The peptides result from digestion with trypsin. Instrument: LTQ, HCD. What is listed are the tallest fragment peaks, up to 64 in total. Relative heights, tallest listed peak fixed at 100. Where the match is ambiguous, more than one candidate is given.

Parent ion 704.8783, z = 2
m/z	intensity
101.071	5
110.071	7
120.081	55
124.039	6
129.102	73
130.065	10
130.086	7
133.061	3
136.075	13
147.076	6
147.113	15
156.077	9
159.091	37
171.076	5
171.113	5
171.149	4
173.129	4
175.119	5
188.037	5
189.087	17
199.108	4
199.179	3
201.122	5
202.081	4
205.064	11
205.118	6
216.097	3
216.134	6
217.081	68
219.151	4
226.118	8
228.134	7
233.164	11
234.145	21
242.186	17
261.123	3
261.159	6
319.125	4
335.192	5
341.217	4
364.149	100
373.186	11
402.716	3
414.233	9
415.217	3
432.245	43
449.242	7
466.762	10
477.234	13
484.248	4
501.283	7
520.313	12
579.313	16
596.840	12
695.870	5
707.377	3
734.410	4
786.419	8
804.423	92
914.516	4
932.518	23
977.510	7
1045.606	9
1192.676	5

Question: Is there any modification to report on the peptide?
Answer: No, there is none to report.

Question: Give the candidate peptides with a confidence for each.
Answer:
1. SEFLKPQFPTSK [confident, 99%]

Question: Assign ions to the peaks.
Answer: y1 +K (147.113); y2 +S (234.145); y3 +T (335.192); y4 +P (432.245); y5 +F (579.313); y6 +Q (707.377); y7 +P (804.423); y7²⁺ (402.716); y8 +K (932.518); y8²⁺ (466.762); y9 +L (1045.606); y10 +F (1192.676); y10²⁺ (596.840); b2 +SE (217.081); b3 +F (364.149); b4 +L (477.234); b8 (977.510); y1-H2O (129.102); y1-NH3 (130.086); y2-H2O (216.134); y4-H2O (414.233); y4-NH3 (415.217); y7-H2O (786.419); y8-H2O (914.516); a2 (189.087); a4 (449.242); prec-H2O²⁺ (695.870); PT-CO internal (171.113); PT internal (199.108); PQ internal (226.118); FL-CO internal (233.164); LK internal (242.186); FL internal (261.159); PQF internal (373.186); KPQF internal (501.283); imm(Q) (101.071); imm(F) (120.081)

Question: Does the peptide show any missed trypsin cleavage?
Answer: Missed sites: 0.

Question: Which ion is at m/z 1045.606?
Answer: m/z 1045.606 is identified as y9, representing the last 9 residues (LKPQFPTSK), charge 1+.

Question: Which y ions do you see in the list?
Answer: y1, y2, y3, y4, y5, y6, y7, y8, y9 and y10.